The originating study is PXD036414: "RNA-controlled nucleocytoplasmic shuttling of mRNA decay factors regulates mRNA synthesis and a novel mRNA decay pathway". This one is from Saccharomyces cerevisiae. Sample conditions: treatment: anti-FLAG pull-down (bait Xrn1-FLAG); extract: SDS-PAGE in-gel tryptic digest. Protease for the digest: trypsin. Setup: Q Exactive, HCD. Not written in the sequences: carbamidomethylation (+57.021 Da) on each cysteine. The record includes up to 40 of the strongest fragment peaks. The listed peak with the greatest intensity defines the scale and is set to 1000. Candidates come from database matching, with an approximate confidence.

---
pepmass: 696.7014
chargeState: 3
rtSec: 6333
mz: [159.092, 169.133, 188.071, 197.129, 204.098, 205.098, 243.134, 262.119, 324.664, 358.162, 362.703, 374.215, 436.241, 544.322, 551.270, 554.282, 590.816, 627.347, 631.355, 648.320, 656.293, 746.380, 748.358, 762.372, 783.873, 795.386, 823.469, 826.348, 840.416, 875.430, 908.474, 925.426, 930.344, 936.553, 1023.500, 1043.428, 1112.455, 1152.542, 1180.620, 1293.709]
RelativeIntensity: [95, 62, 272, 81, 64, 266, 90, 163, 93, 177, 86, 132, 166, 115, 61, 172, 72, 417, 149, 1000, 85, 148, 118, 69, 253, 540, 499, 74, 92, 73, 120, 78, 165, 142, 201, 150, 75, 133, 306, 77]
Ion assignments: 436.241 = y4 | 551.270 = y5 | 648.320 = y6 | 324.664 = y6++ | 795.386 = y7 | 908.474 = y8 | 1023.500 = y9 | 1152.542 = y10 | 627.347 = b6 | 362.703 = b7++ | 823.469 = b8 | 936.553 = b9 | 1180.620 = b11 | 590.816 = b11++ | 1293.709 = b12 | 169.133 = int. PV-CO | 197.129 = int. PV | 243.134 = int. LE | 358.162 = int. LED | 554.282 = int. PVLED
Candidate: KVGNDIPVLEDLFPDTSTK
Match confidence: 99%
Mods: none
Molecular formula: C93H150N22O32
Calculated monoisotopic mass: 2087.0787 Da
Precursor mass error: +1.8 ppm
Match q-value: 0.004
Source protein: 5'-3' exoribonuclease 1 (XRN1, P22147)
Species: Saccharomyces cerevisiae
Precursor neutral mass: 2087.082 Da
Residues whose order the peaks leave open: K1-I6, T16-K19